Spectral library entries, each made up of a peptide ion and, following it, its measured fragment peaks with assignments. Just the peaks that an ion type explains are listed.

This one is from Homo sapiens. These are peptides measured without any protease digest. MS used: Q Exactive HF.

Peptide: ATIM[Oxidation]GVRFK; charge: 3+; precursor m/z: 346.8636
72.081 (I=5) <Imm-V>
74.061 (I=20) <y1++>
84.081 (I=21) <Imm-K-NH3>
86.097 (I=100) <Imm-L/I>
120.081 (I=8) <Imm-F>
129.102 (I=13) <y1-H2O>
130.086 (I=8) <y1-NH3>
145.097 (I=36) <a2>
173.092 (I=18) <b2>
345.206 (I=19) <y6-CH4SO++>
377.207 (I=22) <y6++>
401.750 (I=13) <y7-CH4SO++>
433.746 (I=12) <y7++>
450.279 (I=6) <y3>
484.275 (I=5) <y8++>
606.371 (I=47) <y5>
689.407 (I=33) <y6-CH4SO>
753.405 (I=31) <y6>
Reliability: 99%

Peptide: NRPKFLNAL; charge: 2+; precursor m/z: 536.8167
84.081 (I=15) <Imm-K-NH3>
86.097 (I=100) <Imm-L/I>
87.056 (I=4) <a1>
120.081 (I=37) <Imm-F>
132.102 (I=5) <y1>
203.139 (I=6) <y2>
254.125 (I=9) <b2-NH3>
271.151 (I=16) <b2>
313.181 (I=3) <b5-H2O++>
378.729 (I=4) <b6++>
413.239 (I=5) <y4-NH3>
427.237 (I=5) <b7-NH3++>
462.757 (I=5) <b8-NH3++>
471.270 (I=4) <b8++>
496.297 (I=4) <b4>
528.300 (I=4) <parent-NH3++>
643.366 (I=6) <b5>
728.452 (I=5) <a6>
756.451 (I=9) <b6>
Reliability: 99%

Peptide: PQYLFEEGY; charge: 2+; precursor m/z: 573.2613
84.044 (I=15) <Imm-E-H2O>
86.097 (I=47) <Imm-L/I>
101.071 (I=11) <Imm-Q>
102.055 (I=35) <Imm-E>
120.081 (I=33) <Imm-F>
136.075 (I=100) <Imm-Y>
182.080 (I=98) <y1>
226.117 (I=44) <b2>
231.097 (I=4) <internal-EE-CO>
239.101 (I=55) <y2>
241.081 (I=10) <internal-EE-H2O>
259.090 (I=4) <internal-EE>
277.116 (I=10) <internal-FE>
277.153 (I=4) <internal-YL>
316.113 (I=3) <internal-EEG>
350.133 (I=9) <y3-H2O>
361.184 (I=3) <a3>
372.152 (I=5) <b3-NH3>
389.179 (I=35) <b3>
474.268 (I=9) <a4>
502.266 (I=18) <b4>
621.345 (I=6) <a5>
649.332 (I=7) <b5>
778.369 (I=8) <b6>
Reliability: 99%

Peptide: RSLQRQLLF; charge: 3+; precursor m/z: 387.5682
86.097 (I=93) <Imm-L/I>
120.081 (I=100) <Imm-F>
166.086 (I=46) <y1>
321.195 (I=10) <b5++>
385.224 (I=37) <b6++>
441.766 (I=28) <b7++>
498.308 (I=13) <b8++>
Reliability: 98%